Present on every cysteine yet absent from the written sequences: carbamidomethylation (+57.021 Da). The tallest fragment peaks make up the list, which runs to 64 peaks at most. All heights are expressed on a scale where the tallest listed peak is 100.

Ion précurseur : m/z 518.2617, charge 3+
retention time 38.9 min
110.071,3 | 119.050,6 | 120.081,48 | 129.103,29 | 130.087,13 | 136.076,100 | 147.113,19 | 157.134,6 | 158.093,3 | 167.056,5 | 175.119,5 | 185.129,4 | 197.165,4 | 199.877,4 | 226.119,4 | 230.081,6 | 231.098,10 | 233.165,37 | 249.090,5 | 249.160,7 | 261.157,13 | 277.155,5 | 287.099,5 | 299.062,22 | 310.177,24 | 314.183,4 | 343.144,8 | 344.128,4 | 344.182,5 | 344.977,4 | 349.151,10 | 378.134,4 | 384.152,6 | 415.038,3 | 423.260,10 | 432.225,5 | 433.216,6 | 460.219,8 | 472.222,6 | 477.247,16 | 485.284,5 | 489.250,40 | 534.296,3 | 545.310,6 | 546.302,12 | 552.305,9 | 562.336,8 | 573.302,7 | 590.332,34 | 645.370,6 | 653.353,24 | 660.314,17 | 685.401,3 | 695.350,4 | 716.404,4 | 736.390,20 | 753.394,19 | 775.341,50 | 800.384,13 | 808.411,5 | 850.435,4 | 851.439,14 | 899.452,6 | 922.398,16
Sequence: KNAYLYM(ox)TEIYK - very strong
Chemical formula: C72H109N15O21S
Calculated monoisotopic mass: 1551.7643 Da
Error: -0.7 ppm
Share of listed intensity explained: 48%
Bonds covered: 9 of 11
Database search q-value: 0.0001
From protein: Uncharacterized protein (FUT82_06465, A0A0B7GV07)
Position in protein: 36-47
Order not shown by the fragments: K1-A3
Assigned peaks: y1+ = 147.113, y2+ = 310.177, y3+ = 423.260, y4+ = 552.305, y5+ = 653.353, y6+ = 800.384, b3+ = 314.183, b4+ = 477.247, b5+ = 590.332, b6+ = 753.394, y1-H2O+ = 129.103, y1-NH3+ = 130.087, y4-H2O+ = 534.296, y6-CH4SO+ = 736.390, y7-CH4SO+ = 899.452, b2-NH3+ = 226.119, b4-NH3+ = 460.219, b5-NH3+ = 573.302, a5+ = 562.336, internal-TEI = 344.182, internal-NAY = 349.151, internal-M(ox)TE = 378.134, imm Y = 136.076

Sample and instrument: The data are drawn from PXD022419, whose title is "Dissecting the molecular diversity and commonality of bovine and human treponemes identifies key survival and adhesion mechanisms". Digestion protease: trypsin. The measurements were made on Q Exactive.